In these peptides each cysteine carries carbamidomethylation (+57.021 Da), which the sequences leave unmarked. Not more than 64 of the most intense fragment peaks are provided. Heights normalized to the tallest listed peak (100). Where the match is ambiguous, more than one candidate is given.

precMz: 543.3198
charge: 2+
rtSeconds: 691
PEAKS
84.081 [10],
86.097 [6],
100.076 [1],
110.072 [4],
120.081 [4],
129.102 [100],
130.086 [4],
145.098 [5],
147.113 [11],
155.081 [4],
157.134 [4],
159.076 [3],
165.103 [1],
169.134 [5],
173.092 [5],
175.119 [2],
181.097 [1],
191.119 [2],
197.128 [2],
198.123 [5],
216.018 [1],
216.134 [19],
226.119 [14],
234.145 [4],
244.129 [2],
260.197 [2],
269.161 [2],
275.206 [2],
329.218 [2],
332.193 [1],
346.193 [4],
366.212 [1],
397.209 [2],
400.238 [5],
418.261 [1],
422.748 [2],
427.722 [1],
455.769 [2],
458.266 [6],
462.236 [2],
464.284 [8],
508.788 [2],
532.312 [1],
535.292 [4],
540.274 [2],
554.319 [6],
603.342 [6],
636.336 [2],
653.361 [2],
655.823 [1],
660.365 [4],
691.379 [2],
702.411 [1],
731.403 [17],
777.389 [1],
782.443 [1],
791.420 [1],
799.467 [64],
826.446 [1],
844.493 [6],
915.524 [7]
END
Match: ASKPVANSALK
Est. probability: 99%
Mass error: +0.9 ppm | Cleavages seen: 8 of 10 | Protein's organism: Nasonia vitripennis | Neutral mass: 1084.625 Da | Order not fixed by the main ion series: A1-S2, S8-A9
Labelled peaks: 147.113 (y1) | 260.197 (y2) | 418.261 (y4) | 532.312 (y5) | 603.342 (y6) | 702.411 (y7) | 799.467 (y8) | 400.238 (y8++) | 464.284 (y9++) | 159.076 (b2) | 554.319 (b6) | 826.446 (b9) | 129.102 (y1-H2O) | 130.086 (y1-NH3) | 782.443 (y8-NH3) | 455.769 (y9-NH3++) | 269.161 (b3-H2O) | 366.212 (b4-H2O) | 540.274 (int PVANSA) | 84.081 (immonium K-NH3) | 86.097 (immonium L/I)
Further peaks fit a co-eluting peptide: ATAIANAAEKK (2+, m/z 544.31): 173.092 (b2) | 244.129 (b3) | 275.206 (y2) | 660.365 (y6) | 731.403 (y7) | 844.493 (y8) | 915.524 (y9)

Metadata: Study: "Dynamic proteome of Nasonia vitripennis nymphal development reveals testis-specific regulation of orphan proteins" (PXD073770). Species sampled: Nasonia vitripennis. The protein sample was treated with trypsin for digestion. Acquired on Q Exactive HF.